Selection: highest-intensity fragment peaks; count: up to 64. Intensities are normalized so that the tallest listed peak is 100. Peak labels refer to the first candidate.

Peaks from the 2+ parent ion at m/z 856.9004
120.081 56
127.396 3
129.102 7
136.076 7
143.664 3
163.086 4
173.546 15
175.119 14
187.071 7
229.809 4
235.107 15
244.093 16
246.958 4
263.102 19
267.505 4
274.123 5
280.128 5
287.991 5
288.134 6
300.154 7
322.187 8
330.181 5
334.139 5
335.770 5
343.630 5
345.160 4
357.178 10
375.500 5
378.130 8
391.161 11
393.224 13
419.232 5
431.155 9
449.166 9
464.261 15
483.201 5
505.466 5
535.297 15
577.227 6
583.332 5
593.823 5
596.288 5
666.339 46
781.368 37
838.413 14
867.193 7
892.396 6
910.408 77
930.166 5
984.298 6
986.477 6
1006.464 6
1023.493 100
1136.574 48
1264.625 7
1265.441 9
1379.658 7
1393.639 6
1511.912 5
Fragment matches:
175.119	y1 +R
322.187	y2 +F
393.224	y3 +A
464.261	y4 +A
535.297	y5 +A
666.339	y6 +M
781.368	y7 +D
910.408	y8 +E
1023.493	y9 +L
1136.574	y10 +L
1264.625	y11 +Q
1379.658	y12 +D
187.071	b2 +AD
334.139	b3 +F
449.166	b4 +D
577.227	b5 +Q
892.396	y8-H2O
1006.464	y9-NH3
431.155	b4-H2O
235.107	internal DF-CO
244.093	internal DQ
263.102	internal DF
274.123	internal MAA
345.160	internal MAAA
357.178	internal DQL
378.130	internal DFD
391.161	internal FDQ
120.081	Imm-F
Sequence: ADFDQLLEDMAAAFR
Match confidence: 99%
Modified residues: none
Formula: C75H113N19O25S
Calculated monoisotopic mass: 1711.7876 Da
Bond coverage: 13 of 14
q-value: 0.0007
Observed mass: 1711.786 Da
Order not fixed by the main ion series: A1-D2

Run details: Peptides were generated by digestion with trypsin. Acquisition instrument: Orbitrap Fusion.